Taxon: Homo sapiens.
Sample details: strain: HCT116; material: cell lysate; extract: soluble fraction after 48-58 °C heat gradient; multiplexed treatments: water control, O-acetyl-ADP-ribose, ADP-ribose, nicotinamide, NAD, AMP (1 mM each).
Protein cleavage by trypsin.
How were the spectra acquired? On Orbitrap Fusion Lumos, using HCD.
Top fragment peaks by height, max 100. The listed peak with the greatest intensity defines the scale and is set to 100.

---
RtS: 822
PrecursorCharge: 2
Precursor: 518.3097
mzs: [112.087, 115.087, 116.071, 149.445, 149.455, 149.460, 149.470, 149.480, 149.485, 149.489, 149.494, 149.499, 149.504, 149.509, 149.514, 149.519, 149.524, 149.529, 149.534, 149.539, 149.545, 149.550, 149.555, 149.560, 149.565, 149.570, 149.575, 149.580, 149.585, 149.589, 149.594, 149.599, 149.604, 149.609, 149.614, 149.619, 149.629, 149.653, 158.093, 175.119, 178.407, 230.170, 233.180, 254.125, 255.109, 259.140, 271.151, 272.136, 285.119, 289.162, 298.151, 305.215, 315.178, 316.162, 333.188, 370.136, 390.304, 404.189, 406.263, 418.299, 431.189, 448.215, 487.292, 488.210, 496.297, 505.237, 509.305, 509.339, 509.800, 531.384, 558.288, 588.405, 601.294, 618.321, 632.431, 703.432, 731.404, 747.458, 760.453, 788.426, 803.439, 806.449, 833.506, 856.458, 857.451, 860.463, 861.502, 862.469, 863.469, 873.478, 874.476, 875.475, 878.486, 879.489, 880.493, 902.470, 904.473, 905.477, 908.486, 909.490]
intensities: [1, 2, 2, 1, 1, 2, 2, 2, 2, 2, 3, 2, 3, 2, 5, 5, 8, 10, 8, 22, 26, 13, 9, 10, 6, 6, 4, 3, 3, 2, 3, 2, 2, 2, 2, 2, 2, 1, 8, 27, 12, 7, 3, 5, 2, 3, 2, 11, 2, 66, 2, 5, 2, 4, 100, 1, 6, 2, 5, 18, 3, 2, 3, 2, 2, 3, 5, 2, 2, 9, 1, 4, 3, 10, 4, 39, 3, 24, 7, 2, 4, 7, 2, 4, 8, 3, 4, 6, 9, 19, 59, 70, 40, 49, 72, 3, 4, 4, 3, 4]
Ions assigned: {"imm. R-NH3": 112.087, "y1-NH3": 158.093, "y1": 175.119, "y2-NH3": 259.140, "whole tag": 305.215, "y3-H2O": 315.178, "y3-NH3": 316.162, "y3": 333.188, "a1": 390.304, "b1": 418.299, "y4-NH3": 431.189, "y4": 448.215, "y5-NH3": 488.210, "y5": 505.237, "p-H2O++": 509.305, "p-NH3++": 509.800, "b2": 531.384, "b3": 588.405, "y6-NH3": 601.294, "y6": 618.321, "b4": 703.432, "b5": 760.453, "a6": 833.506, "b6": 861.502}
Shortlist:
* (tmtpro)-IIGDGTR (near certain)
PTMs: a TMTpro tag on the N-terminus
Formula: C38[13C]7H79N11[15N]2O14
Monoisotopic mass: 1034.6045 Da
Bond coverage: 6 of 6
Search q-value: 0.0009
Protein match: Ribonucleases P/MRP protein subunit POP1 (POP1, Q99575)
Taxon: Homo sapiens